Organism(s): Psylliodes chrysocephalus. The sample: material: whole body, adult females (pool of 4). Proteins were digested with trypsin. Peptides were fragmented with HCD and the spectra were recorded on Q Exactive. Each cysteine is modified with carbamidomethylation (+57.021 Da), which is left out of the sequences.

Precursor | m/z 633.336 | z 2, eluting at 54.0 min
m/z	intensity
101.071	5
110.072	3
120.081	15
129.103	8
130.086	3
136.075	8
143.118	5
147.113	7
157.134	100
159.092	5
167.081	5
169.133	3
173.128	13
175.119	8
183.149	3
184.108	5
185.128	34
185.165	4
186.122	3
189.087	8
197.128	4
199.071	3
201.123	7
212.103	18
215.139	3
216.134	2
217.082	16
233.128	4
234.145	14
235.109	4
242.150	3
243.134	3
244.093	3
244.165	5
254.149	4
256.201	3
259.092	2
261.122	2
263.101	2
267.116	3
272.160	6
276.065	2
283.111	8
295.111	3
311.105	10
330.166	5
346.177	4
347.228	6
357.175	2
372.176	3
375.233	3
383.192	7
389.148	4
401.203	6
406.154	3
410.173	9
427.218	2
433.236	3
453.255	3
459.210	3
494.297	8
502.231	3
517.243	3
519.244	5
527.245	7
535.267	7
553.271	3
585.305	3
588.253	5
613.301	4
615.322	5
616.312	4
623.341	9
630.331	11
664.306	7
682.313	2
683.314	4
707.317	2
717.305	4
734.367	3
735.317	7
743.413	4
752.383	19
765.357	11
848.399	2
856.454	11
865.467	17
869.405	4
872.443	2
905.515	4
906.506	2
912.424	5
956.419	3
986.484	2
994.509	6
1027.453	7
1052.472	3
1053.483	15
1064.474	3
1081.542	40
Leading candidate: AISEIEEFISK 0.99
Mods: none
Intensity explained: 55%
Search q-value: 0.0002
From protein: Cytokine-like nuclear factor N-PAC (PSYICH_LOCUS3594, A0A9P0GAM1)
Protein positions: 82-92
Taxon: Psylliodes chrysocephalus
Neutral mass: 1264.657 Da
Stretches of unproven order: A1-I2
Labelled peaks:
147.113 → y1
234.145 → y2
347.228 → y3
494.297 → y4
623.341 → y5
752.383 → y6
865.467 → y7
433.236 → y7++
994.509 → y8
1081.542 → y9
185.128 → b2
272.160 → b3
401.203 → b4
129.103 → y1-H2O
130.086 → y1-NH3
216.134 → y2-H2O
734.367 → y6-H2O
254.149 → b3-H2O
383.192 → b4-H2O
157.134 → a2
244.165 → a3
173.128 → IS-CO internal
189.087 → SE-CO internal
199.071 → SE-H2O internal
201.123 → IS internal
215.139 → EI-CO internal
217.082 → SE internal
243.134 → EI internal
259.092 → EE internal
330.166 → ISE internal
372.176 → EIE internal
459.210 → SEIE internal
519.244 → IEEF internal
120.081 → imm F
Likely also present: KCDLLLQDFTECSLR, 3+, precursor 633.31. Ions: y1 175.119, y3 375.233, b4 517.243, y4 535.267, b5 630.331, y5 664.306, b6 743.413, y6 765.357, y7 912.424, y8 1027.453